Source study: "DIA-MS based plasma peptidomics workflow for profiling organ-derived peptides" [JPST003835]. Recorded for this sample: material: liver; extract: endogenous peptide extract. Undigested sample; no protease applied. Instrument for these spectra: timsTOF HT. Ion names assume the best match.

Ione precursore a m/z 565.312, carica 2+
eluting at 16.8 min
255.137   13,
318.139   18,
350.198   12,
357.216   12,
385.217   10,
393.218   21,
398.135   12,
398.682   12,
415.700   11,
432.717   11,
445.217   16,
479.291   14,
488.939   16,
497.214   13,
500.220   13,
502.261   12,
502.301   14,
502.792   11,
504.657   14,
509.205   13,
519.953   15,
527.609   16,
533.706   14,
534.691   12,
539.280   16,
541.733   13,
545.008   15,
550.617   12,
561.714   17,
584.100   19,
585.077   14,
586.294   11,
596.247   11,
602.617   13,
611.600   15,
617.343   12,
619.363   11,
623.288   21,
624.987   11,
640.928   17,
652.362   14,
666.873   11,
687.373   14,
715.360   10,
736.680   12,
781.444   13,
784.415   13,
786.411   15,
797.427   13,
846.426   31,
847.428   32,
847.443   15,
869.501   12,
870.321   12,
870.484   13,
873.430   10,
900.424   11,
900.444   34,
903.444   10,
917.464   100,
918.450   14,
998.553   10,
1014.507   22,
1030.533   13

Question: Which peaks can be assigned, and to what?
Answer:
318.139  y3 +GQN
846.426  y7
917.464  y8 +A
1030.533  y9 +L
869.501  b8
900.424  y8-NH3
847.428  y7 M+1

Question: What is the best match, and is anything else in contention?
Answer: VLAPRFQGQN
Confidence: 0.99
Lower-ranked matches: none

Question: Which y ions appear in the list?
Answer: y3, y7, y8 and y9.

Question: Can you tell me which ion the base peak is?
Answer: m/z 917.464 is due to y8, that is, the last 8 residues (APRFQGQN), charge 1+.

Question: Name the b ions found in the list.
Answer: b8.